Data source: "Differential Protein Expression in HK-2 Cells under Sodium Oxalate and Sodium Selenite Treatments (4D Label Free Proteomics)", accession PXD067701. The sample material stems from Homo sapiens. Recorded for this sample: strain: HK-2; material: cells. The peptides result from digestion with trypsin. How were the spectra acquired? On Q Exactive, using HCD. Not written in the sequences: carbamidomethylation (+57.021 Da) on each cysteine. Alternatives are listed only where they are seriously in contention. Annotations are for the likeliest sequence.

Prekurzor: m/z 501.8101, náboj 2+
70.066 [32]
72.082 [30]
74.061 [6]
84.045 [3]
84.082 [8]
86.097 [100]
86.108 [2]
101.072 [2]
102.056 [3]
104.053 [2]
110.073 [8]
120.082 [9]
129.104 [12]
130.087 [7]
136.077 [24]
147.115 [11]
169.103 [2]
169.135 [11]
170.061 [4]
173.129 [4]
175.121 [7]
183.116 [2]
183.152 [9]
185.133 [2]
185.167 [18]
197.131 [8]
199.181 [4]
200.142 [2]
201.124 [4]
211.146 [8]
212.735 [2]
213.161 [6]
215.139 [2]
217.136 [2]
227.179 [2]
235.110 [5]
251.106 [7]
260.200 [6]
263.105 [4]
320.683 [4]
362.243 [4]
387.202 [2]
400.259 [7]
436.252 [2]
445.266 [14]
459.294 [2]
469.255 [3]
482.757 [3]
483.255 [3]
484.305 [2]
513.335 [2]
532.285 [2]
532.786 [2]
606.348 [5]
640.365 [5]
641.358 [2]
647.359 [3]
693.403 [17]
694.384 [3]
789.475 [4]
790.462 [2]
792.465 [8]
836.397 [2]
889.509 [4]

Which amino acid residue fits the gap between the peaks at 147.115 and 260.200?
Here the gap is 113.085, a match for leucine or isoleucine (L/I) with its residue mass of 113.084.

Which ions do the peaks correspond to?
147.115 [y1], 260.200 [y2], 459.294 [y4], 693.403 [y6], 792.465 [y7], 445.266 [y8^2], 211.146 [b2], 129.104 [y1-18], 130.087 [y1-17], 183.152 [a2], 169.135 [internal PV-28], 197.131 [internal PV], 235.110 [internal SF], 70.066 [imm(P)], 72.082 [imm(V)], 84.045 [imm(Q-17)], 84.082 [imm(K-17)], 86.097 [imm(L/I)], 101.072 [imm(Q)], 120.082 [imm(F)]

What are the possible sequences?
LPVSFAQLK
Confidence: 0.99

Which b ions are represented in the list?
b2.